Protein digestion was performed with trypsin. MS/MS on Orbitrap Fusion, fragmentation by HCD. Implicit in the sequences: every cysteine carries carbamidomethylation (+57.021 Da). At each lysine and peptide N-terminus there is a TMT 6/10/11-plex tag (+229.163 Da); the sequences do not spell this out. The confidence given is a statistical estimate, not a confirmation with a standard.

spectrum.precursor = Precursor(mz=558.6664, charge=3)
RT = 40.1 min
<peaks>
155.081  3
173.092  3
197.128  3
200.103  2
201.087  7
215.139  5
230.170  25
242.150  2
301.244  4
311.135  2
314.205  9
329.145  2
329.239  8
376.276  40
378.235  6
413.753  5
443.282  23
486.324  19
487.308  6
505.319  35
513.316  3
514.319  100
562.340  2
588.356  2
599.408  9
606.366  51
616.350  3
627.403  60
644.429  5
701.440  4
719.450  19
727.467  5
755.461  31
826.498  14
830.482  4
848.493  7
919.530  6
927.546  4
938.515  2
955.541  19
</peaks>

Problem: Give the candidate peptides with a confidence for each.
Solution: VNALQAELTEK, probability 99%

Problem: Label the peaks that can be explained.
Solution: 173.092 (internal AE-28); 197.128 (internal LT-18); 200.103 (internal QA); 201.087 (internal AE); 215.139 (internal LT); 230.170 (whole tag); 242.150 (internal LQ); 301.244 (a1); 311.135 (internal QAE-18); 329.145 (internal QAE); 329.239 (b1); 376.276 (y1); 443.282 (b2); 486.324 (a3); 487.308 (y2-18); 505.319 (y2); 514.319 (b3); 588.356 (y3-18); 599.408 (a4); 606.366 (y3); 627.403 (b4); 701.440 (y4-18); 719.450 (y4); 727.467 (a5); 755.461 (b5); 826.498 (b6); 830.482 (y5-18); 848.493 (y5); 919.530 (y6); 927.546 (a7); 938.515 (b7-17); 955.541 (b7)

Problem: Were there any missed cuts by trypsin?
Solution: No missed sites.

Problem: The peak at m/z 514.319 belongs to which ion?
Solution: m/z 514.319 corresponds to b3, i.e. the first 3 residues (VNA), charge 1+.

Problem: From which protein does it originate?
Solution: ERC protein 2 (Erc2, Q8K3M6), residues 629 to 639; it is shared, with other genes numbering 1.